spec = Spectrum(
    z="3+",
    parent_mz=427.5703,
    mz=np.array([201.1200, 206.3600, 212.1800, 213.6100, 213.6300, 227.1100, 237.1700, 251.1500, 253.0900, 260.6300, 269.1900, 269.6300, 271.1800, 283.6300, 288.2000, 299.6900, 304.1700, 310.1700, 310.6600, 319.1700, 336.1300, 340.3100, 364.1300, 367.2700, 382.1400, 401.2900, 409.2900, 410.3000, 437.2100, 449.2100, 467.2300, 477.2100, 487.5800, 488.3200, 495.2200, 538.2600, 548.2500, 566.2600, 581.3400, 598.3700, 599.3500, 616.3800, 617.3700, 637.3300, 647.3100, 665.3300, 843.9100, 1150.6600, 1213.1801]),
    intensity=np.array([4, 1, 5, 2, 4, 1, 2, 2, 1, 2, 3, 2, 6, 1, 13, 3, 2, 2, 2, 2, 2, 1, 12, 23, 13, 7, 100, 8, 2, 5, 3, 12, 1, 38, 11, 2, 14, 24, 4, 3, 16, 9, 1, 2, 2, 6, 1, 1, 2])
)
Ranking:
#1 EDHLAVQSLIR	99%
PTMs: none
Formula: C55H93N17O18
Theoretical neutral mass: 1279.6884 Da
Bonds covered: 7 of 10
Measured neutral mass: 1279.689 Da
Residues the ladder does not order: E1-H3, I10-R11
Fragment matches:
ion	m/z
y4	488.3200
b5	566.2600
y5-NH3	599.3500
b5-H2O	548.2500
y2	288.2000
b3	382.1400
b4-H2O	477.2100
b3-H2O	364.1300
b4	495.2200
y5	616.3800
y3	401.2900
y2-NH3	271.1800
b6	665.3300
y5-H2O++	299.6900
y5-H2O	598.3700
a4	467.2300
internal-HL	251.1500
a5	538.2600
a6	637.3300
b6-H2O	647.3100
b5++	283.6300

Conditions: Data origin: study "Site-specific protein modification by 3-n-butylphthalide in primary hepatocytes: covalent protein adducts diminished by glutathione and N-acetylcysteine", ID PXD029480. Sample source (organism): Rattus norvegicus. The proteins underwent trypsin digestion. Spectra from Q Exactive HF-X.